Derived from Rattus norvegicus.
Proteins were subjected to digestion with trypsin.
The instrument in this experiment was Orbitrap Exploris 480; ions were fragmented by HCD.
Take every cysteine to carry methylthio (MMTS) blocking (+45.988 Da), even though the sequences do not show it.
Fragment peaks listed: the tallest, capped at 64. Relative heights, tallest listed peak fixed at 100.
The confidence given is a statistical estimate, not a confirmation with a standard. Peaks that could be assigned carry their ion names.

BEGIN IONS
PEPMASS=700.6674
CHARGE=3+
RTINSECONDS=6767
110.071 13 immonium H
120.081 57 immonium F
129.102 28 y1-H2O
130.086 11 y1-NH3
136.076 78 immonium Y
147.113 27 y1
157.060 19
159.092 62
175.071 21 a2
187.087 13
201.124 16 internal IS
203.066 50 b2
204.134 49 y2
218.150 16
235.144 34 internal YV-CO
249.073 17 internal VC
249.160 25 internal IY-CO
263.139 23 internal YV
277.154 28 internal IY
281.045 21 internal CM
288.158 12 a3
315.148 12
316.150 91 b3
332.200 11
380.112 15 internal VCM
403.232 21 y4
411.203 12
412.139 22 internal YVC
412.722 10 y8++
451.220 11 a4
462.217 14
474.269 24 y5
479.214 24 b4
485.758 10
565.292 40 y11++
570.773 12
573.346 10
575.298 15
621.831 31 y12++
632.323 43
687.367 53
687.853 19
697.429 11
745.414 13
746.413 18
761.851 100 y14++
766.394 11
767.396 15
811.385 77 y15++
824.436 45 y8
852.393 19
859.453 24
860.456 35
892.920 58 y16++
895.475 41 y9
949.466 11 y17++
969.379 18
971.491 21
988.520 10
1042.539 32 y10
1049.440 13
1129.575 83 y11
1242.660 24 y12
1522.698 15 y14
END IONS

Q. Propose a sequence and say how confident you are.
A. SDIYVCMISFAHNVAAQGK (prob. 99%)

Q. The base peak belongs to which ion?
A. It is y14++ at m/z 761.851: the last 14 residues (CMISFAHNVAAQGK), charge 2+.

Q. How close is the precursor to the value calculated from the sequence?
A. Using the theoretical m/z of 700.6619, one obtains an error of +7.9 ppm.